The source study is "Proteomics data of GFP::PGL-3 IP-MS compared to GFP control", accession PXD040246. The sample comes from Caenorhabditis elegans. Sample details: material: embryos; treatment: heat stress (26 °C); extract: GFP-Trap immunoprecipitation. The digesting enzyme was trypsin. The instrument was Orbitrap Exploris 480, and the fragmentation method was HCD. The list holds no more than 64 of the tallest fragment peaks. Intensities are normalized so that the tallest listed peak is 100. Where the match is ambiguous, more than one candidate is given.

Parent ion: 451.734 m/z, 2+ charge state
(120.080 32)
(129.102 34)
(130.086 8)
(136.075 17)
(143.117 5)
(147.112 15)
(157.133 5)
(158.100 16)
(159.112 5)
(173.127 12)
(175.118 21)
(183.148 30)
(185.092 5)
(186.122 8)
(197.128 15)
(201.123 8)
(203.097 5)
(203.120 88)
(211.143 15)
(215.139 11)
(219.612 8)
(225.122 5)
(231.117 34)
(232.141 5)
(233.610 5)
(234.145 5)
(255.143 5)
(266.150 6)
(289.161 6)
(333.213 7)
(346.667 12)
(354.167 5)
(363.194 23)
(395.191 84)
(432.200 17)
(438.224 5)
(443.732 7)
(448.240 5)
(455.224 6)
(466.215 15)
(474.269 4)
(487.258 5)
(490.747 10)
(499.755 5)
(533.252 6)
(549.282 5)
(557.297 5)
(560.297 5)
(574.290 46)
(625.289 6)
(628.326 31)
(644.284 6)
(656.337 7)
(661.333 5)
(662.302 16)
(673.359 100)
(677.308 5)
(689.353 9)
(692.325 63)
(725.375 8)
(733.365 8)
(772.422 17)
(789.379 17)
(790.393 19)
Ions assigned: y1 147.11 | y2 234.15 | y3 333.21 | y4 448.24 | y6 692.33 | y6²⁺ 346.67 | y7 789.38 | y7²⁺ 395.19 | b2 211.14 | b4 455.22 | y1-H2O 129.10 | y1-NH3 130.09 | y6-CH4SO 628.33 | y7-CH4SO²⁺ 363.19 | a2 183.15
ID: LPPM[Oxidation]DVSK
Reliability: 0.99
Modified residues: oxidation on M4
Theoretical neutral mass: 901.4579 Da
Cleavages seen: 6 of 7
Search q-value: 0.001
Organism: Caenorhabditis elegans
Neutral mass: 901.453 Da
Residues the ladder does not order: P3-M4